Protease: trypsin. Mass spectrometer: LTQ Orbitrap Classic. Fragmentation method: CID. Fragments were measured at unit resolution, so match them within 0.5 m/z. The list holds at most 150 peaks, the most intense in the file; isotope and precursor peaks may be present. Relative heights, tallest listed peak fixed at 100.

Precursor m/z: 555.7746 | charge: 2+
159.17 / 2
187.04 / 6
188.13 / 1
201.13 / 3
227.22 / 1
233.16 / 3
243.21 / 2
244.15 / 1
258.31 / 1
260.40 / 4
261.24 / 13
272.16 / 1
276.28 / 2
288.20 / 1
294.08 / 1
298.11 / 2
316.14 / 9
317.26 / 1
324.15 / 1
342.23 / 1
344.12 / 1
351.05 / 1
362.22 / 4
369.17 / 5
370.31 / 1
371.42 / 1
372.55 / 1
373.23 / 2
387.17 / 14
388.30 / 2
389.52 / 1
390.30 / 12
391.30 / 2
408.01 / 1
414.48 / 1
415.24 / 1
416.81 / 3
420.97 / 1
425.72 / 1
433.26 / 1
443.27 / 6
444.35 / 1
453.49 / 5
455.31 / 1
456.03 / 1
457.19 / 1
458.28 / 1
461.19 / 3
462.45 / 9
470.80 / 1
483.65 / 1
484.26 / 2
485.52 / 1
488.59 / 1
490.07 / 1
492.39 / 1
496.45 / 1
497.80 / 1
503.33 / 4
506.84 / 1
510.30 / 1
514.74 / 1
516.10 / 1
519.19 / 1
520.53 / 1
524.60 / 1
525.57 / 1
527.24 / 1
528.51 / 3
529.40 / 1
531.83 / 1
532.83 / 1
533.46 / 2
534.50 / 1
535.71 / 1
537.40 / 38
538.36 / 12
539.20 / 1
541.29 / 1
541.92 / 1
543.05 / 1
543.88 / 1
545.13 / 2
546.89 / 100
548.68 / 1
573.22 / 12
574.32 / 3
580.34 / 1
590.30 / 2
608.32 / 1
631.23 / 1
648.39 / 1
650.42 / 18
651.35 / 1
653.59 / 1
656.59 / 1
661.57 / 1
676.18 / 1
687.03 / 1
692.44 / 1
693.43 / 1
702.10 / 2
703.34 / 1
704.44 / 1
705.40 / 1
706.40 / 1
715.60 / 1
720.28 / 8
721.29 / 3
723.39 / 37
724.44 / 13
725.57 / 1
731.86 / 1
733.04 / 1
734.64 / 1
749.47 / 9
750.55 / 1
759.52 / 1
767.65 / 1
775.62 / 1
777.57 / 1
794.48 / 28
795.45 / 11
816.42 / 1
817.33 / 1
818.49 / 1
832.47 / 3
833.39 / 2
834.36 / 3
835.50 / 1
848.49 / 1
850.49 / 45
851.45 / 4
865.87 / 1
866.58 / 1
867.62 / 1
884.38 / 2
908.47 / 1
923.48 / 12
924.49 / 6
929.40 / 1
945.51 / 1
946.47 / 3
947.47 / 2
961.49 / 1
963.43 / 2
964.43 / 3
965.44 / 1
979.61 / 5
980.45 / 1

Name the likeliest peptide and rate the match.
METVFNEIK (90%)

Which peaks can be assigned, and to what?
233.16 [a(2)], 260.40 [y(2)], 261.24 [b(2)], 362.22 [b(3)], 416.81 [y(7)-H2O²⁺], 443.27 [b(4)-H2O], 444.35 [b(4)-H2O isotope], 461.19 [b(4)], 503.33 [y(4)], 546.89 [precursor-H2O²⁺], 650.42 [y(5)], 651.35 [y(5) isotope], 749.47 [y(6)], 750.55 [y(6) isotope], 832.47 [y(7)-H2O], 834.36 [b(7)-NH3], 835.50 [b(7)-NH3 isotope], 850.49 [y(7)], 851.45 [b(7)], 946.47 [b(8)-H2O], 964.43 [b(8)], 965.44 [b(8) isotope], 979.61 [y(8)], 980.45 [y(8) isotope]

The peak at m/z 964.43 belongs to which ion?
Identity of m/z 964.43: b(8) - the first 8 residues (METVFNEI), charge 1+.

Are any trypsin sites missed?
It has none.